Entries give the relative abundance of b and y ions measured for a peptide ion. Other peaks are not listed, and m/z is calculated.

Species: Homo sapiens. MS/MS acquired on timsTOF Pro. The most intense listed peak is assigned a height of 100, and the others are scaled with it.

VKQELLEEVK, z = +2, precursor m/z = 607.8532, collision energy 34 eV
m/z 356.229 intensidad 94 b3
m/z 504.266 intensidad 66 y4
m/z 598.356 intensidad 24 b5
m/z 617.350 intensidad 55 y5
m/z 730.435 intensidad 100 y6
m/z 840.483 intensidad 79 b7
m/z 859.477 intensidad 94 y7
m/z 969.525 intensidad 78 b8
m/z 987.536 intensidad 71 y8

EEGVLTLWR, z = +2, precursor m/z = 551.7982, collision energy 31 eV
m/z 259.092 intensidad 6 b2
m/z 316.114 intensidad 5 b3
m/z 361.198 intensidad 11 y2
m/z 415.182 intensidad 8 b4
m/z 474.282 intensidad 3 y3
m/z 528.266 intensidad 4 b5
m/z 575.330 intensidad 23 y4
m/z 629.314 intensidad 6 b6
m/z 688.414 intensidad 100 y5
m/z 787.482 intensidad 8 y6
m/z 844.504 intensidad 50 y7
m/z 973.547 intensidad 6 y8

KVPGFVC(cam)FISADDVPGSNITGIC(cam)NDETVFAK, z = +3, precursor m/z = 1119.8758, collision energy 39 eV
m/z 565.334 intensidad 94 y5
m/z 911.936 intensidad 79 y17²⁺
m/z 923.447 intensidad 54 y8
m/z 1002.498 intensidad 100 b19²⁺
m/z 1083.478 intensidad 46 y9
m/z 1212.073 intensidad 92 y23²⁺
m/z 1253.583 intensidad 74 y11
m/z 1354.631 intensidad 90 y12
m/z 1535.756 intensidad 56 b14

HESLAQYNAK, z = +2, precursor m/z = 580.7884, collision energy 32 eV
m/z 354.141 intensidad 80 b3
m/z 495.256 intensidad 75 y4
m/z 894.468 intensidad 100 y8
m/z 1014.464 intensidad 44 b9
m/z 1023.511 intensidad 40 y9